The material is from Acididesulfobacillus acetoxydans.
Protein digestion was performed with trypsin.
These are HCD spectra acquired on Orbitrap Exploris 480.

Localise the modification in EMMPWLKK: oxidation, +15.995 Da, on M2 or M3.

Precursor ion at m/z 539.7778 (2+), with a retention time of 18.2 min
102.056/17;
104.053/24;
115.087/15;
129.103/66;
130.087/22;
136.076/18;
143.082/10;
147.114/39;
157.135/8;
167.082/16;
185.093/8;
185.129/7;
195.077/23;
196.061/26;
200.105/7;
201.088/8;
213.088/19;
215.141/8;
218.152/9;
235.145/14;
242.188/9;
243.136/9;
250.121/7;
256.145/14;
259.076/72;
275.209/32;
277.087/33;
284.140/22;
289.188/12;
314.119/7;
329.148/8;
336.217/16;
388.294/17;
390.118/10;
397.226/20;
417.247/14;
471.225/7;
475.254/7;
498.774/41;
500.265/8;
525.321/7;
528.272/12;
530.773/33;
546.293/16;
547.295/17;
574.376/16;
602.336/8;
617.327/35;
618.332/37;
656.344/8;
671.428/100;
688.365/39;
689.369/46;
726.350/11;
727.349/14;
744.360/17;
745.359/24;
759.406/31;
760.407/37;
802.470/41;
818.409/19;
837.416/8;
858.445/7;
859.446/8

Localization to M2 is in line with b2 at 277.087 and y6 at 802.470; localization to M3 is not. The modification lies on M2, hence EM(ox)MPWLKK.

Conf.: high, 99%
Labelled peaks:
a1 102.056
immonium M 104.053
y1-H2O 129.103
y1-NH3 130.087
y1 147.114
b2-CH4SO 213.088
b2-H2O 259.076
y2 275.209
b2 277.087
y5^2 336.217
y3 388.294
b3-H2O 390.118
int PWL 397.226
y7^2 475.254
int PWLK 525.321
precursor-H2O^2 530.773
y4 574.376
y5 671.428
y6 802.470
Probably co-isolated: EKAQESALAAAEQAAK (3+), giving y2 218.152, y3 289.188, y4 417.247, y5 546.293, y6 617.327, y7 688.365, b7 744.360, y8 759.406